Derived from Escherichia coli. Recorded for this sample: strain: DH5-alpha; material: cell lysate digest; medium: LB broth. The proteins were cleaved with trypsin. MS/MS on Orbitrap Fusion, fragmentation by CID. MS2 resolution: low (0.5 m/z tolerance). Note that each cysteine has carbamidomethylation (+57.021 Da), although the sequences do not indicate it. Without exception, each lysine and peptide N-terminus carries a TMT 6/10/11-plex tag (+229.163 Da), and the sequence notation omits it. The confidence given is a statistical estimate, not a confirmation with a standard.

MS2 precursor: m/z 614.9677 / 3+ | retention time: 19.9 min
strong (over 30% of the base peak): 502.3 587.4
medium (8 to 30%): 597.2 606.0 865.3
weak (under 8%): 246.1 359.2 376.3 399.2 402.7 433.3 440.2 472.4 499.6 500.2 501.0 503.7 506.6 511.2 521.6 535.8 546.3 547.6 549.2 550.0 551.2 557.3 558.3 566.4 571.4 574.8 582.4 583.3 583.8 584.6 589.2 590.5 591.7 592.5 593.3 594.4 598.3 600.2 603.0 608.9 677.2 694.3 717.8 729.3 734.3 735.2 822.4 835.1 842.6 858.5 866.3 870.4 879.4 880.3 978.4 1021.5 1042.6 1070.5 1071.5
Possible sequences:
1. FTDTQGVMGMHYAR (confidence 0.99)
Modified residues: only the fixed ones; Intensity explained: 31%; Organism: Escherichia coli; Observed mass: 1841.881 Da; Specificity: one end was not made by the enzyme; Order not shown by the fragments: F1-D3, T4-Q5, M8-M10, Y12-R14
Assignments:
502.3 y9-H2O++
865.3 y7
879.4 b6
593.3 b3
433.3 y7++
978.4 b7
546.3 y4
866.3 y7 isotope
717.8 b11++
1021.5 y9
574.8 b9-H2O++
594.4 b3 isotope
880.3 b6 isotope